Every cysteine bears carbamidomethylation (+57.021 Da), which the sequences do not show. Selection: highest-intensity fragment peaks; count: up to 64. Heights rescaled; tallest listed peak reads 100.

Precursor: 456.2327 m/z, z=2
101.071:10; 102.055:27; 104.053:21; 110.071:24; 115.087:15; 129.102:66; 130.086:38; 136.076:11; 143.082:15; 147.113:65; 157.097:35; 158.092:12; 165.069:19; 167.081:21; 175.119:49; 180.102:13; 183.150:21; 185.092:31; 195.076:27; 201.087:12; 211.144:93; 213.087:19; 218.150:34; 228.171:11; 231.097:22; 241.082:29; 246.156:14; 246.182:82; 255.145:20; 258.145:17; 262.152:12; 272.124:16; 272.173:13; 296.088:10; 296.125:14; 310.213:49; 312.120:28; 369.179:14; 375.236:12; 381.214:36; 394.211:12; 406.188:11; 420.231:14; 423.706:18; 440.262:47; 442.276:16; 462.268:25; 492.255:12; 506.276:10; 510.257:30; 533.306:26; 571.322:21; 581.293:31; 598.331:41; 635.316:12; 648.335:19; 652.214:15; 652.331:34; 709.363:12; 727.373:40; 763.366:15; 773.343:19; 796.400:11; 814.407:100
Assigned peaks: y1+ +R (175.119), y2+ +P (272.173), y4+ +PA (440.262), y6+ +GT (598.331), y7+ +E (727.373), y8+ +S (814.407), b2+ +PS (185.092), y1-NH3+ (158.092), y2-NH3+ (255.145), y5-H2O++ (262.152), y7-H2O+ (709.363), y8-H2O+ (796.400), b2-H2O+ (167.081), b3-H2O+ (296.125), a2+ (157.097), E immonium (102.055)
Ranking:
- PSEGTPAPR - 0.99
Mods: none | Chemical formula: C38H62N12O14 | Precursor error: +0.0 ppm | Bond coverage: 6 of 8 | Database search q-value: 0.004 | Source protein: MICAL-like protein 1 (MICALL1, Q8N3F8) | Protein positions: 358-366 | Taxon: Homo sapiens | Stretches of unproven order: G4-T5, P6-A7

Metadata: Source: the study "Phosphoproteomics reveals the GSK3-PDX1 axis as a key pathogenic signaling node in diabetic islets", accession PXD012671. Species in the dataset: Homo sapiens and Mus musculus. Recorded for this sample: material: pancreatic islets. Proteins were cut into peptides with trypsin. Run on Q Exactive, fragmented with HCD.